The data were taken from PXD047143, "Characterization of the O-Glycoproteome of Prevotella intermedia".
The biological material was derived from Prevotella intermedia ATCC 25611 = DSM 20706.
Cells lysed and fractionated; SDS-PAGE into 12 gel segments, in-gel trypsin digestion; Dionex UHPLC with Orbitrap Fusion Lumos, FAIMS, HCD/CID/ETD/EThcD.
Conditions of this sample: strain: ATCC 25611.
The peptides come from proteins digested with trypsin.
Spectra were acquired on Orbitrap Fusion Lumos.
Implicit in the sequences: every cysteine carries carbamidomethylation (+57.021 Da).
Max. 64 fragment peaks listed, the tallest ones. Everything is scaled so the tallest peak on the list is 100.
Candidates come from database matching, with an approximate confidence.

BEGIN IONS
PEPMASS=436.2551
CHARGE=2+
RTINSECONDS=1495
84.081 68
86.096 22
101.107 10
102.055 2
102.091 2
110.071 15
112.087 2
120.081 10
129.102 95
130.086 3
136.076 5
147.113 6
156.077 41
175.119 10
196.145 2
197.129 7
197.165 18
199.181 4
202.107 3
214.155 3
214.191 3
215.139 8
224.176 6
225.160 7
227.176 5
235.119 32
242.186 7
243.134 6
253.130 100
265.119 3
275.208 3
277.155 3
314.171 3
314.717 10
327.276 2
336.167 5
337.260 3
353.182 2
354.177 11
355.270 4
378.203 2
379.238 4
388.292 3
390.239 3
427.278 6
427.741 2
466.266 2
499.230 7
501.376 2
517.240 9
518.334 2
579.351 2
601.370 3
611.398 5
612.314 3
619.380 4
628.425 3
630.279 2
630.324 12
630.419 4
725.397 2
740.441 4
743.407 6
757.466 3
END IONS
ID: KLIYTPH
Match probability: 99%
Modified residues: none
Calculated monoisotopic mass: 870.4963 Da
Error: -0.8 ppm
Share of listed intensity explained: 63%
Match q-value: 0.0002
Taxon: Prevotella intermedia
Measured neutral mass: 870.496 Da
Cleavage: one end was not made by the enzyme
Peak identities: y1 at 156.077, y2 at 253.130, y3 at 354.177, y4 at 517.240, y5 at 630.324, y6 at 743.407, b2 at 242.186, b3 at 355.270, b4 at 518.334, b5 at 619.380, y2-H2O at 235.119, y3-H2O at 336.167, y4-H2O at 499.230, y5-H2O at 612.314, y6-H2O at 725.397, b2-H2O at 224.176, b2-NH3 at 225.160, b3-H2O at 337.260, b5-H2O at 601.370, a1 at 101.107, a2 at 214.191, a3 at 327.276, prec-NH3(2+) at 427.741, int LI-CO at 199.181, int LI at 227.176, int YT at 265.119, int IY at 277.155, int IYT at 378.203, int LIY at 390.239, imm K-NH3 at 84.081, imm L/I at 86.096, imm H at 110.071, imm Y at 136.076